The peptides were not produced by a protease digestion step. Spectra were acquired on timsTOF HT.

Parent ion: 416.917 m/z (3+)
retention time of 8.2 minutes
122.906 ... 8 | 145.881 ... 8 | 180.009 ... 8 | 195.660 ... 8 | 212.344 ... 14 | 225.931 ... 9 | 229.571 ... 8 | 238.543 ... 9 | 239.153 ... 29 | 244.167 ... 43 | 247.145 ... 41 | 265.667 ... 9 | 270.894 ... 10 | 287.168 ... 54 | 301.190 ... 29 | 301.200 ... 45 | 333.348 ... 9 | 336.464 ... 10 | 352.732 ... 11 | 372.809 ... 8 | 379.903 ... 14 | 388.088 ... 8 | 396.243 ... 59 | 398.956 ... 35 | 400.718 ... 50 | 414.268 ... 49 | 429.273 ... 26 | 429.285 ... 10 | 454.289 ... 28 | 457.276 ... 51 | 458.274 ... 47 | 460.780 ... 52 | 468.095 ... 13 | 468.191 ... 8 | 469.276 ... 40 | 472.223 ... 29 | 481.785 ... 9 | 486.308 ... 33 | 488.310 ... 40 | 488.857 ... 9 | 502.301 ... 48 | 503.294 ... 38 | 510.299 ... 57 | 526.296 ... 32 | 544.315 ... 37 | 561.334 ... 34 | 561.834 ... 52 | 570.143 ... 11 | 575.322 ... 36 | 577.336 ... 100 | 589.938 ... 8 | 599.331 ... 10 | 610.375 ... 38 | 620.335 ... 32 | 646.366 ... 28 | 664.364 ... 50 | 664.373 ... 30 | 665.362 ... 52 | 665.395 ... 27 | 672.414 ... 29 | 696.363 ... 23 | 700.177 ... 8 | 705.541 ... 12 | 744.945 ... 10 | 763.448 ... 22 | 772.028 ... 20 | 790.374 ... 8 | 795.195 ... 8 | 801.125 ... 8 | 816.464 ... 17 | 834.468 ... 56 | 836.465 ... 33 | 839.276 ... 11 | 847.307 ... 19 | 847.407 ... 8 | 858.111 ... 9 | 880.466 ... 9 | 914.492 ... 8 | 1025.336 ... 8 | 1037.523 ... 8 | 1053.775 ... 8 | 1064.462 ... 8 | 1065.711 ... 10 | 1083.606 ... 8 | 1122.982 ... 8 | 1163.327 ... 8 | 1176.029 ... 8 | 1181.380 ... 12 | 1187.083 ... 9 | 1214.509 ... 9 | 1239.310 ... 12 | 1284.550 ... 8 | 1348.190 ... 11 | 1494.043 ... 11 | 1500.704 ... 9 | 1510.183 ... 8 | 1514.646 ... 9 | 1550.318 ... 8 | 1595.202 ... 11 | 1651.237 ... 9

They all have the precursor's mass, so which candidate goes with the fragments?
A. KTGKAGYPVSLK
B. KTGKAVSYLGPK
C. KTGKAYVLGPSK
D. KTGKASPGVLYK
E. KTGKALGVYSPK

Which one? B, KTGKAVSYLGPK. Looking at matched b and y ions, we get 6 for A, 13 for B, 6 for C, 6 for D and 8 for E.

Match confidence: near certain
Identified fragments: 244.167 [y2], 287.168 [b3], 301.190 [y3], 414.268 [y4], 469.276 [b5-17], 481.785 [y9^2+], 486.308 [b5], 503.294 [b10^2+], 510.299 [y10^2+], 577.336 [y5], 646.366 [y6-18], 664.364 [y6], 672.414 [b7], 763.448 [y7], 816.464 [y8-18], 834.468 [y8]